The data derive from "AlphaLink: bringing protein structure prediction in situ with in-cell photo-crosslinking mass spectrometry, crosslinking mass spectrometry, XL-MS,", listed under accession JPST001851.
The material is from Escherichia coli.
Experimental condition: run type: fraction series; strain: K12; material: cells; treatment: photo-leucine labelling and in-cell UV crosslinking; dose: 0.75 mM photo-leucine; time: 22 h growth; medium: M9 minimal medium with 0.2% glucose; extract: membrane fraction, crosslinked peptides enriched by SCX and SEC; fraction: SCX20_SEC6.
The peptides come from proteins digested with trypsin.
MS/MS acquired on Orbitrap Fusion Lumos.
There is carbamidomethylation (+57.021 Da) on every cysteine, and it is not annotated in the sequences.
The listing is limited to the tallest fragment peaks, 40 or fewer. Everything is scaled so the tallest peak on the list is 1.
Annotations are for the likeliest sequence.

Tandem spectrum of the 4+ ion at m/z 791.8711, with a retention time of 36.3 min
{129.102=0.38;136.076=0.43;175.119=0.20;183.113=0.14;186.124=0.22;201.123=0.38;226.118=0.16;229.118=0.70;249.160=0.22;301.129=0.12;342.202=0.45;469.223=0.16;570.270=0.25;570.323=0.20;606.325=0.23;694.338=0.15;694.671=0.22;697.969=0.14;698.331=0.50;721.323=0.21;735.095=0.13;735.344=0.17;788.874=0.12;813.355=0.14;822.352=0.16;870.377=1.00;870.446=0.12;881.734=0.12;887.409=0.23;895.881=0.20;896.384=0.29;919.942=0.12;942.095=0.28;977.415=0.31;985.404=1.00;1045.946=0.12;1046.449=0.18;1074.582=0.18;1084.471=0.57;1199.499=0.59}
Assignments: 175.12 is y_1; 469.22 is y_3; 570.27 is y_4; 698.33 is y_5; 813.36 is y_6; 870.38 is y_7; 985.40 is y_8; 1084.47 is y_9; 1199.50 is y_10; 721.32 is y_12^2+; 822.35 is y_14^2+; 895.88 is y_15^2+; 977.42 is y_16^2+; 1045.95 is y_17^2+; 887.41 is y_23^3+; 229.12 is b_2; 342.20 is b_3; 1074.58 is b_10; 606.33 is b_11^2+; 694.34 is b_18^3+; 201.12 is a_2; 186.12 is internal-GK; 301.13 is internal-HY; 136.08 is Imm-Y; 694.67 is b_18^3+ isotope; 896.38 is y_15^2+ isotope; 1046.45 is y_17^2+ isotope
Best candidate: LDLYGKVDGLHYFSDNKDVDGDQTYMR
Certainty: 0.99
Lower-ranked matches: none close
Chemical formula: C139H206N36O47S
Mass error: -0.1 ppm
Bonds covered: 17 of 26
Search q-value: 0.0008
Protein match: Outer membrane porin C (ompC, P06996)
Location: 32-58
Species: Escherichia coli
Observed mass: 3163.455 Da